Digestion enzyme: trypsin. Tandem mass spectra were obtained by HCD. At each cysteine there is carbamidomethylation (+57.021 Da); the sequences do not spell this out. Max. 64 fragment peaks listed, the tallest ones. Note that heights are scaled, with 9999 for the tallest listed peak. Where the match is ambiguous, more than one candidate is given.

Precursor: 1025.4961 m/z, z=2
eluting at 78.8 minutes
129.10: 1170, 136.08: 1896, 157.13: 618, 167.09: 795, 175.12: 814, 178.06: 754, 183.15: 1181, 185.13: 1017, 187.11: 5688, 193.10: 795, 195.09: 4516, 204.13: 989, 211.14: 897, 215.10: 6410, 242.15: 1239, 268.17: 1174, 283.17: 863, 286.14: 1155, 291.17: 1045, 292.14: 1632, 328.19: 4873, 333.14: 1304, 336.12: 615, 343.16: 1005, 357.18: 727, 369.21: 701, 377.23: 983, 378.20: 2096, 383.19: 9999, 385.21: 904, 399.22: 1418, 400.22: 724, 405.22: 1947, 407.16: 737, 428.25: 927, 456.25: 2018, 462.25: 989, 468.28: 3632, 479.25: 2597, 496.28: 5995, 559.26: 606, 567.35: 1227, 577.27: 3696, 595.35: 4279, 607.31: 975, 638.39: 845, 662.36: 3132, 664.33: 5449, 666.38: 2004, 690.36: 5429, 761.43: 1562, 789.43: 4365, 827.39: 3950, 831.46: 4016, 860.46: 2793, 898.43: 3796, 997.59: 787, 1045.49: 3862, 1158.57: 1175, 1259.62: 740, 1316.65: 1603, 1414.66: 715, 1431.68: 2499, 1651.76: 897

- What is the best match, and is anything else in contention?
  #1 DVLAGYN(+0.98)GTIFAYGQTSSGK, probability 0.99

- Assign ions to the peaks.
  * 129.10 = y1-18
* 136.08 = imm(Y)
* 187.11 = a2
* 204.13 = y2
* 215.10 = b2
* 242.15 = internal LAG
* 291.17 = y3
* 328.19 = b3
* 336.12 = internal GYN(+0.98)
* 378.20 = y4
* 399.22 = b4
* 407.16 = internal AGYN(+0.98)
* 428.25 = a5
* 456.25 = b5
* 479.25 = y5
* 607.31 = y6
* 664.33 = y7
* 827.39 = y8
* 898.43 = y9
* 1045.49 = y10
* 1158.57 = y11
* 1259.62 = y12
* 1316.65 = y13
* 1431.68 = y14
* 1651.76 = y16

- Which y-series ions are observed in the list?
  y2, y3, y4, y5, y6, y7, y8, y9, y10, y11, y12, y13, y14 and y16.

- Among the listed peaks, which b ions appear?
  b2, b3, b4 and b5.

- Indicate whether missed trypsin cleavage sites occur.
  None present.

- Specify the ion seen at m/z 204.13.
  m/z 204.13 represents y2, namely the last 2 residues (GK), charge 1+.